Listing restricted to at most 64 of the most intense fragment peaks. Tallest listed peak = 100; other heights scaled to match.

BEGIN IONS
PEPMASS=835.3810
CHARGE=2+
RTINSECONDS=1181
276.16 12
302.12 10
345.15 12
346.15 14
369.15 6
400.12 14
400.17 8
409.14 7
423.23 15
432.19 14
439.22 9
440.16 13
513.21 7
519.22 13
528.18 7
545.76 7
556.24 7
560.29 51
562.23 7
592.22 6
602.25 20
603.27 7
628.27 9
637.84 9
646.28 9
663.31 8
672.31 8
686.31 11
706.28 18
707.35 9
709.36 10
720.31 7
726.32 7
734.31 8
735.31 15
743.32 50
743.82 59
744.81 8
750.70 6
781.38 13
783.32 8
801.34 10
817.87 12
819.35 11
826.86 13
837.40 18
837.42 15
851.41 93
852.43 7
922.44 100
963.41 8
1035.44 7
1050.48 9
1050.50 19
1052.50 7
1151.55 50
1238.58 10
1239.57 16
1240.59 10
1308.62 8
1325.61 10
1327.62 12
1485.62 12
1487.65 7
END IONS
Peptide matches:
1. AIC[Carbamidomethyl]SSTQAGSFHFTR (almost certain, 99%)
Mods: carbamidomethylation on C3 | Theoretical neutral mass: 1668.7678 Da | Precursor error: -12.2 ppm | Matched intensity: 58% | Cleavages seen: 11 of 14 | Measured neutral mass: 1668.747 Da | Stretches of unproven order: A1-I2, G9-S10, T14-R15
Ion assignments:
* 276.16 = y(2)
* 423.23 = y(3)
* 432.19 = b(4)
* 519.22 = b(5)
* 560.29 = y(4)
* 602.25 = b(6)-H2O
* 663.31 = y(12)²⁺
* 707.35 = y(5)
* 734.31 = y(13)-H2O²⁺
* 743.32 = y(13)²⁺
* 743.82 = y(13)²⁺ 13C
* 801.34 = b(8)-H2O
* 819.35 = b(8)
* 826.86 = precursor-NH3²⁺
* 851.41 = y(7)
* 922.44 = y(8)
* 963.41 = b(10)
* 1050.50 = y(9)
* 1151.55 = y(10)
* 1238.58 = y(11)
* 1325.61 = y(12)

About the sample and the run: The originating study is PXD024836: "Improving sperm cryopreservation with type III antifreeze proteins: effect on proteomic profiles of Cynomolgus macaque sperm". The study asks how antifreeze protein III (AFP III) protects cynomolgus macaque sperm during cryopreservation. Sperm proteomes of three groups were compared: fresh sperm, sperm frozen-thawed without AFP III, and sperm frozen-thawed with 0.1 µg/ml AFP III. Recorded for this sample: organism: Macaca fascicularis; material: sperm. Proteins were subjected to digestion with trypsin. Data were collected on timsTOF Pro.